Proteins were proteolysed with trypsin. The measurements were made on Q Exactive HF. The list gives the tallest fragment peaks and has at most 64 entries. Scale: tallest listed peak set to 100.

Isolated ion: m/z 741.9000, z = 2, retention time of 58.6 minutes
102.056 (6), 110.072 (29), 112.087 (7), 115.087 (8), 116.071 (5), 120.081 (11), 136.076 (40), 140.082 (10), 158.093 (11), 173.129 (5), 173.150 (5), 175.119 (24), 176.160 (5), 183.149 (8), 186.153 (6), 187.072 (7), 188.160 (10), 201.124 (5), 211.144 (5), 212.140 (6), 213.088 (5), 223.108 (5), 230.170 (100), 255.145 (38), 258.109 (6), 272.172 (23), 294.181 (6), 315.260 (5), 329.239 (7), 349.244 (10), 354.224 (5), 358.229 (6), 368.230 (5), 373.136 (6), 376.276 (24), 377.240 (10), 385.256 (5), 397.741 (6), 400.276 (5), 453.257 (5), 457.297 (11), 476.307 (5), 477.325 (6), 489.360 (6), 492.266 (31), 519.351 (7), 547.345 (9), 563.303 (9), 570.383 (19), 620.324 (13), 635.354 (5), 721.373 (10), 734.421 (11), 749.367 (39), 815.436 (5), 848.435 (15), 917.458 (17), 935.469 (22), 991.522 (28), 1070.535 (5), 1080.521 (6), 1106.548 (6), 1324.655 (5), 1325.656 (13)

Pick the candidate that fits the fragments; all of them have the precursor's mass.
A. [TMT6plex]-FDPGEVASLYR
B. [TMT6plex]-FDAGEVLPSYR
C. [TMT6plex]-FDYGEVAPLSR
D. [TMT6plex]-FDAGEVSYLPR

D, sequence [TMT6plex]-FDAGEVSYLPR.

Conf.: 0.90
Labelled peaks: y1+ 175.119, y2+ 272.172, y3+ 385.256, y5+ 635.354, y6+ 734.421, y9+ 991.522, y10+ 1106.548, b1+ 377.240, b2+ 492.266, b3+ 563.303, b4+ 620.324, b5+ 749.367, b6+ 848.435, b7+ 935.469, y1-NH3+ 158.093, y2-NH3+ 255.145, y3-NH3+ 368.230, b7-H2O+ 917.458, b8-H2O+ 1080.521, a1+ 349.244, a5+ 721.373, int LP-CO 183.149, int DA 187.072, int LP 211.144, int AGE 258.109, int DAGE 373.136, E immonium 102.056, R-NH3 immonium 112.087, F immonium 120.081, Y immonium 136.076, tag ion 230.170